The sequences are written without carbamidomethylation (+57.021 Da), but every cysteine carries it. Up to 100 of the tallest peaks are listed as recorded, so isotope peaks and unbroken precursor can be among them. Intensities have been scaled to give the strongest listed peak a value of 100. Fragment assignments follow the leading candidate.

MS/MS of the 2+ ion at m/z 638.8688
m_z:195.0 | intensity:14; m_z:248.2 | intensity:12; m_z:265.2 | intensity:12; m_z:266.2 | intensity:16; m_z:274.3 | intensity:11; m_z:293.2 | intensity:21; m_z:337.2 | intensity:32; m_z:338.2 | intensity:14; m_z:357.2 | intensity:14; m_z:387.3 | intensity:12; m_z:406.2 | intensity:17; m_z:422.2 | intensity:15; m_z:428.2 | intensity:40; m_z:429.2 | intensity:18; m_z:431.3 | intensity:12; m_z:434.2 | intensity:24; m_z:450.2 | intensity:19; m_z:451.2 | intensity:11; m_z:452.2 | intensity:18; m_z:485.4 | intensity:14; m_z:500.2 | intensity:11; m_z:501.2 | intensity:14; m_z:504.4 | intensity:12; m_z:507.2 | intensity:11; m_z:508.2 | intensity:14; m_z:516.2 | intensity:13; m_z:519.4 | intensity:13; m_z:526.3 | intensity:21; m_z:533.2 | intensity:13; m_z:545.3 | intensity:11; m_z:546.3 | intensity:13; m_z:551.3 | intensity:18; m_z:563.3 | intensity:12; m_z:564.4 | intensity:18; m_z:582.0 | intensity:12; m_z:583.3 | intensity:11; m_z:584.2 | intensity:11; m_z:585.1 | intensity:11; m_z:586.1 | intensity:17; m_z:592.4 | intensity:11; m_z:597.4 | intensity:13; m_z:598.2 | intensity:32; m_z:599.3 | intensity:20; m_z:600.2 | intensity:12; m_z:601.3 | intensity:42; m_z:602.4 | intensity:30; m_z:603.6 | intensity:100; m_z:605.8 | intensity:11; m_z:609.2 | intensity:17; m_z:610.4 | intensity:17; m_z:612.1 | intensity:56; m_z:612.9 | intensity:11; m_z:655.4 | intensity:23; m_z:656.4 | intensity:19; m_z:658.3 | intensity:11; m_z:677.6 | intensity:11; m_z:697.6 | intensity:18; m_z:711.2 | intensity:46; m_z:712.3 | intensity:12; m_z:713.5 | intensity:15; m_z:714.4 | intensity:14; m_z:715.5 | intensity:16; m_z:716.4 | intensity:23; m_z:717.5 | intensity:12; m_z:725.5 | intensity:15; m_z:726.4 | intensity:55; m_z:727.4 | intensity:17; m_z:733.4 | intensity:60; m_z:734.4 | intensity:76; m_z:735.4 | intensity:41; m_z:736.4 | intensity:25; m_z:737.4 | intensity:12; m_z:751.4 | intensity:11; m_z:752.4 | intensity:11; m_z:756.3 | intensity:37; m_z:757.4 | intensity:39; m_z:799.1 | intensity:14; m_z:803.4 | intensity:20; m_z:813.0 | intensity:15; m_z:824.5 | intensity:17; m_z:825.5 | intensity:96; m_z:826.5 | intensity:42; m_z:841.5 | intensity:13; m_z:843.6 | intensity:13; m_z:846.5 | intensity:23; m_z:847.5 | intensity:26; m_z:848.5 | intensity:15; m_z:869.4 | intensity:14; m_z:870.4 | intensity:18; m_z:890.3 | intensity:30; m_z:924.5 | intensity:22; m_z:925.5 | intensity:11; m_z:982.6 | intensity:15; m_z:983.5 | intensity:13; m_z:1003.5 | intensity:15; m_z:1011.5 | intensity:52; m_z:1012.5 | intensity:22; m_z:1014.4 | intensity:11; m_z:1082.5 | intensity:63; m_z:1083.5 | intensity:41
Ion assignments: 526.3 y4, 726.4 y6, 825.5 y7, 924.5 y8, 1011.5 y9, 1082.5 y10, 195.0 b2, 266.2 b3, 452.2 b5, 551.3 b6, 751.4 b8, 248.2 b3-H2O, 434.2 b5-H2O, 733.4 b8-H2O, 846.5 b9-H2O, 727.4 y6 13C, 826.5 y7 13C, 925.5 y8 13C, 1012.5 y9 13C, 1083.5 y10 13C
Suggested sequence: GHASVVSLLIDR[Label:13C(6)15N(4)] [confident]
Modifications: a heavy SILAC label on R12; Formula: C49[13C]6H95N13[15N]4O17; Theoretical neutral mass: 1275.7175 Da; Matched intensity: 29%; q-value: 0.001; Protein: Ankyrin repeat domain-containing protein 50 (ANKRD50, Q9ULJ7); Measured neutral mass: 1275.723 Da; Stretches of unproven order: G1-H2, S7-L8, L9-R12

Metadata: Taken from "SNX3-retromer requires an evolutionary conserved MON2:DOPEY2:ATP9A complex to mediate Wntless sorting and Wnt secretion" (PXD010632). Derived from Homo sapiens. The peptides come from proteins digested with trypsin. Peptides were fragmented with CID and the spectra were recorded on LTQ Orbitrap Velos. Expect fragment mass errors of up to 0.5 m/z.